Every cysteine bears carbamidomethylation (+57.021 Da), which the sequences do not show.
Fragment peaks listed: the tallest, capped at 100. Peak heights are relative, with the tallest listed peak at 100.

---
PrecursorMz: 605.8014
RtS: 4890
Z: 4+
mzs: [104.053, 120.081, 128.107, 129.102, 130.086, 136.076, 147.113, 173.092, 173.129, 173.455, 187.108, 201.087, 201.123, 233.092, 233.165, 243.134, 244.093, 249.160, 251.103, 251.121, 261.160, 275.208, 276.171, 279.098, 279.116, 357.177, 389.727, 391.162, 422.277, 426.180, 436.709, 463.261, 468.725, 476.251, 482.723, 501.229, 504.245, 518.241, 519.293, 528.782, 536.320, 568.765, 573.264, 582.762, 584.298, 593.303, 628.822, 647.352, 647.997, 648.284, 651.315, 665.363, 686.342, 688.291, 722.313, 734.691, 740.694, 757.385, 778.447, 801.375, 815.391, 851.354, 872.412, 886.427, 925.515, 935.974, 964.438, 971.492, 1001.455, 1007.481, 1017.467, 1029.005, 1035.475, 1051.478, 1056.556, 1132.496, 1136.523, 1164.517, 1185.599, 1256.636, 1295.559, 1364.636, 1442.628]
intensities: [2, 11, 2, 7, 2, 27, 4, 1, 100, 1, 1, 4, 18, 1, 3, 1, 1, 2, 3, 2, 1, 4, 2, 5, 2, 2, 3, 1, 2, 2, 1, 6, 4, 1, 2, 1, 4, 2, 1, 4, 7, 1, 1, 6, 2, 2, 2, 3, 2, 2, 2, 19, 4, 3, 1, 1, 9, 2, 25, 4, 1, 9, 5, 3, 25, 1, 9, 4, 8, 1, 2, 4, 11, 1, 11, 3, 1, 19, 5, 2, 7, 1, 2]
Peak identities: 147.113 is y(1) | 275.208 is y(2) | 422.277 is y(3) | 536.320 is y(4) | 665.363 is y(5) | 778.447 is y(6) | 389.727 is y(6)^2 | 925.515 is y(7) | 463.261 is y(7)^2 | 1056.556 is y(8) | 528.782 is y(8)^2 | 1185.599 is y(9) | 593.303 is y(9)^2 | 1256.636 is y(10) | 628.822 is y(10)^2 | 935.974 is y(15)^2 | 971.492 is y(16)^2 | 647.997 is y(16)^3 | 1029.005 is y(17)^2 | 686.342 is y(17)^3 | 740.694 is y(18)^3 | 201.123 is b(2) | 1051.478 is b(9) | 1364.636 is b(12) | 129.102 is y(1)-H2O | 130.086 is y(1)-NH3 | 519.293 is y(4)-NH3 | 647.352 is y(5)-H2O | 584.298 is y(9)-H2O^2 | 173.129 is a(2) | 173.092 is AT internal | 201.087 is AE internal | 233.165 is FI-CO internal | 243.134 is EL internal | 244.093 is EN internal | 251.103 is YD-CO internal | 251.121 is MF-CO internal | 261.160 is FI internal | 276.171 is FK internal | 279.098 is YD internal | 279.116 is MF internal | 357.177 is IEN internal | 391.162 is ENF internal | 504.245 is FIEN internal | 104.053 is immonium M | 120.081 is immonium F | 136.076 is immonium Y
Proposed sequence: SLYDATRDELAEMFIENFKK
Chance of being right: 0.99
Could also be: none close
Calculated monoisotopic mass: 2419.1730 Da
Error: +1.5 ppm
Intensity explained: 74%
Bonds covered: 15 of 19
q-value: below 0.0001
Source protein: Phosphoenolpyruvate carboxykinase (ATP) (pckA, A0AA86AKD5)
Location: 491-510
Taxon: Sulfurospirillum multivorans
Measured neutral mass: 2419.176 Da
Residues whose order the peaks leave open: S1-L2, T6-E9

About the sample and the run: Species in the dataset: Sulfurospirillum multivorans and Sulfurospirillum cavolei NBRC 109482. Sample conditions: material: cells; extract: crude extract, short SDS gel cleanup. The protease used was trypsin. Measured on Orbitrap Fusion (HCD).